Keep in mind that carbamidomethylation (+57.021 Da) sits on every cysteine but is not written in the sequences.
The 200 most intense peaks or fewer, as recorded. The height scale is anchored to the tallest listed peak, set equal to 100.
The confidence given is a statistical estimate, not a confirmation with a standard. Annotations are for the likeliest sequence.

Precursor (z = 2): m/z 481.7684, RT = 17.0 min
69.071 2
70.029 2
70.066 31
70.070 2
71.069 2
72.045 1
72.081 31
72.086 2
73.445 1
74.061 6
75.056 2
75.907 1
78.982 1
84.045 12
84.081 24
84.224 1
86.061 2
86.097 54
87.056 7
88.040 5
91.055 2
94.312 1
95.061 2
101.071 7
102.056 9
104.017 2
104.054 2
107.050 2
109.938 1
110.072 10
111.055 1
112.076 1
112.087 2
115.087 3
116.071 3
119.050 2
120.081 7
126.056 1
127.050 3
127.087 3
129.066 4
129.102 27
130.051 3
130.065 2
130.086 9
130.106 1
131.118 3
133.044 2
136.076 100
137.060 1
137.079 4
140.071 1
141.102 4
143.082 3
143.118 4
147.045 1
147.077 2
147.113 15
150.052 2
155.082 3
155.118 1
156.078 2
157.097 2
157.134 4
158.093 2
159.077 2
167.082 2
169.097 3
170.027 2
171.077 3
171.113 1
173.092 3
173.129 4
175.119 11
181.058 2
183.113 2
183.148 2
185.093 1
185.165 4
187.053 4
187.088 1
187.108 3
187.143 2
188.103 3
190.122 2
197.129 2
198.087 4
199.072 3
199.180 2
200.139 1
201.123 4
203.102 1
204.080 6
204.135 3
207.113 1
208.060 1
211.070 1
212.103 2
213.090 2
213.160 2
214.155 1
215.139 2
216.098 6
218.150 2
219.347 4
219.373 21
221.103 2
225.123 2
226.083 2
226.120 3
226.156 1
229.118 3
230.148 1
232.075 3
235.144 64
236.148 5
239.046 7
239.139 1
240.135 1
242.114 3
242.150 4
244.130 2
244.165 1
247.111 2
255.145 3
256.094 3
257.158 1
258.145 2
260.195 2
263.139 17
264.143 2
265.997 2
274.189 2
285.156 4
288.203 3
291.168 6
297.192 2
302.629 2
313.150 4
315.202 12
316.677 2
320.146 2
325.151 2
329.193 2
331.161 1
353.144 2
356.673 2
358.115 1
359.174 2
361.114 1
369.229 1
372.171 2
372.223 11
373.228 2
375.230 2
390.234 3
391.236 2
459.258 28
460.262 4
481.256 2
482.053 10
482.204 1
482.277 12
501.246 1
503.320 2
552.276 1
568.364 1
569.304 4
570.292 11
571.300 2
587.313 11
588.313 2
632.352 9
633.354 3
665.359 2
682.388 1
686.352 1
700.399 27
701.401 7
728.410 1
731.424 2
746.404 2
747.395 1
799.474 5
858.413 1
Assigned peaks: y1 147.113, y2 218.150, y3 315.202, y4 372.223, y5 459.258, y6 587.313, y7 700.399, y8 799.474, b2 263.139, y1-18 129.102, y1-17 130.086, y2-18 200.139, y2-17 201.123, y3-18 297.192, y6-18 569.304, y6-17 570.292, y6-18^2 285.156, y7-18 682.388, a2 235.144, internal GP-28 127.087, internal PA-28 141.102, internal GP 155.082, internal PA 169.097, internal VI-28 185.165, internal QS-28 188.103, internal QS-18 198.087, internal VI 213.160, internal IQ-28 214.155, internal QS 216.098, internal GPA 226.120, internal SGP 242.114, internal IQ 242.150, internal SGPA 313.150, Imm-P 70.066, Imm-V 72.081, Imm-Q-17 84.045, Imm-K-17 84.081, Imm-L/I 86.097, Imm-Q 101.071, Imm-Y 136.076, Imm-P iso1 71.069, Imm-Y iso1 137.079, a2 iso1 236.148, b2 iso1 264.143, y4 iso1 373.228, y5 iso1 460.262, y6-17 iso1 571.300, y6 iso1 588.313, y7 iso1 701.401
Interpretation: YVIQSGPAK (confidence 0.99)
Mods: none
Calculated monoisotopic mass: 961.5233 Da
Precursor mass error: -1.1 ppm
Backbone bonds with an ion: 8 of 8
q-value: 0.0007
Residues whose order the peaks leave open: none

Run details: Protease: trypsin. Instrument = Q Exactive HF; fragmentation = HCD.